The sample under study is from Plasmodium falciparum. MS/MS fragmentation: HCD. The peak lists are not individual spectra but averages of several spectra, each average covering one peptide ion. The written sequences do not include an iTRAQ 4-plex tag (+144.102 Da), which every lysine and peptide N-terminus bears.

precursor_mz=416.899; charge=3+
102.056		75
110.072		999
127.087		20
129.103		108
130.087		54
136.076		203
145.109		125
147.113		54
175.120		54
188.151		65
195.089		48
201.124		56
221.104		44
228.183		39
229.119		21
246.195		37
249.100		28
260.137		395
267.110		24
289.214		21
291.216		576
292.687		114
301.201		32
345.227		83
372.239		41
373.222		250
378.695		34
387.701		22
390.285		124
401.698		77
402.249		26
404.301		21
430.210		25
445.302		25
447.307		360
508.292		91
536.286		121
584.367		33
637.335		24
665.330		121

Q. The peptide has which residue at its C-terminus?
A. Lysine (K)

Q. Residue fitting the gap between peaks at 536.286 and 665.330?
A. gap=129.044; residue=glutamate (E); residue mass=129.043

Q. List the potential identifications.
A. DIYEHGVK
Confidence: 0.99

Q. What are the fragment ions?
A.
102.06 imm E
110.07 imm H
136.08 imm Y
145.11 intact tag
195.09 int(HG)
249.10 int(EH-18)
260.14 b1
267.11 int(EH)
291.22 y1
292.69 y4^2+
345.23 a2
373.22 b2
390.29 y2
401.70 b5^2+
430.21 b6^2+
447.31 y3
508.29 a3
536.29 b3
584.37 y4
637.34 a4
665.33 b4

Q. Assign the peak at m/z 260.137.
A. Peak at m/z 260.137, assigned b1: the first residue (D), charge 1+.

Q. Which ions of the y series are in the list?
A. y1, y2, y3 and y4.

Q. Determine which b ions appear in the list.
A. b1, b2, b3, b4, b5 and b6.